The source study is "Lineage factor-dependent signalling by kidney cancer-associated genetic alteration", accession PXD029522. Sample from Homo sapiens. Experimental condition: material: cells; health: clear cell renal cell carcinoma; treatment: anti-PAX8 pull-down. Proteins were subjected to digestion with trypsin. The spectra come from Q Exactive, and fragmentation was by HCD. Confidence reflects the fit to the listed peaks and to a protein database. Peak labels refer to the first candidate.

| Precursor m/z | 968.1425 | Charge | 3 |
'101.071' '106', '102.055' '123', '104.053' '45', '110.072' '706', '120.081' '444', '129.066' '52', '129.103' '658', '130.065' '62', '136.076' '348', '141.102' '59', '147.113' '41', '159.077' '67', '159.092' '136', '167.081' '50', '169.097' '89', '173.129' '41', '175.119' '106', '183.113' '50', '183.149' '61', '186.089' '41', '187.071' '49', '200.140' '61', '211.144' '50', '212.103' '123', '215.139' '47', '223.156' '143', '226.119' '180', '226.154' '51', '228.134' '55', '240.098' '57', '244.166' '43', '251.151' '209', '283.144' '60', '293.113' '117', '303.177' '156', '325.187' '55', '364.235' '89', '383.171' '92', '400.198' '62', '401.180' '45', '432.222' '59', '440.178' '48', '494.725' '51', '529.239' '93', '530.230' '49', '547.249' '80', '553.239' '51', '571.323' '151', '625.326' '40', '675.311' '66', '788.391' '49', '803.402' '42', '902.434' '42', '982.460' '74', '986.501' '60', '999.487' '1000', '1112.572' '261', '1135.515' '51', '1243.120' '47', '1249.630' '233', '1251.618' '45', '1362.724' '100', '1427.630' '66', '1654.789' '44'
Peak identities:
imm. Q: 101.071
imm. E: 102.055
imm. H: 110.072
imm. F: 120.081
imm. Y: 136.076
y1: 175.119
int. LP-CO: 183.149
int. NA: 186.089
int. NL-CO: 200.140
int. LP: 211.144
int. PN: 212.103
int. LH-CO: 223.156
int. NL: 228.134
int. LH: 251.151
int. YE: 293.113
y2: 303.177
int. LPN: 325.187
int. ILH: 364.235
b3-H2O: 400.198
b3-NH3: 401.180
y3: 432.222
b8 2+: 494.725
b4-H2O: 529.239
b4-NH3: 530.230
b4: 547.249
y10 2+: 625.326
b5: 675.311
y6: 788.391
y7: 902.434
y8-NH3: 982.460
y8: 999.487
y9: 1112.572
b9: 1135.515
y20 2+: 1243.120
y10: 1249.630
y11: 1362.724
b11: 1427.630
Plausible peptides: {"[Formyl]-FNKEQQNAFYEILHLPNLNEEQR": 0.80}
Precursor neutral mass: 2901.406 Da